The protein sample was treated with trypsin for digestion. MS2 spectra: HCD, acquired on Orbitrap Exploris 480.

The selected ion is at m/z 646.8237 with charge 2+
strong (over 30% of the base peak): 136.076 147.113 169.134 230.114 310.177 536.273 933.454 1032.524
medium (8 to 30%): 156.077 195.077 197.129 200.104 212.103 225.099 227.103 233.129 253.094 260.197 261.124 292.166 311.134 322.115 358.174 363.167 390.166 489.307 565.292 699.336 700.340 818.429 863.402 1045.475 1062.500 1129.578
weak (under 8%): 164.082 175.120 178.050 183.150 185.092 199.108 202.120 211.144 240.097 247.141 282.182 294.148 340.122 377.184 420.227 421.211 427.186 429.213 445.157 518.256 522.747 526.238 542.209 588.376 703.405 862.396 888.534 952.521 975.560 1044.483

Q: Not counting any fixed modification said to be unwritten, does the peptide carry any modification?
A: Modifications to report: none.

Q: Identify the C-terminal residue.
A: Lysine, i.e. K.

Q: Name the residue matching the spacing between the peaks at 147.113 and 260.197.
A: Between the peaks lies a gap of 113.084, matching leucine or isoleucine (L/I), for which the residue mass is 113.084.

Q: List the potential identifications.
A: YPVDDDVTQIK (99%)

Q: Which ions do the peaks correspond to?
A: {"136.08": "imm. Y", "147.11": "y1", "233.13": "a2", "260.20": "y2", "261.12": "b2", "427.19": "int PVDD", "445.16": "int VDDD", "489.31": "y4", "542.21": "int PVDDD", "565.29": "y10++", "588.38": "y5", "703.41": "y6", "818.43": "y7", "933.45": "y8", "1032.52": "y9", "1129.58": "y10"}

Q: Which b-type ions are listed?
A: b2.

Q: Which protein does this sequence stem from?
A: Nucleoporin Nup43 (A0A8R1WGT8), residues 72 to 82.

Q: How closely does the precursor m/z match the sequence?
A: The theoretical m/z is 646.8221, which gives an error of +2.5 ppm.

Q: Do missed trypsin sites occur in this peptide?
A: None.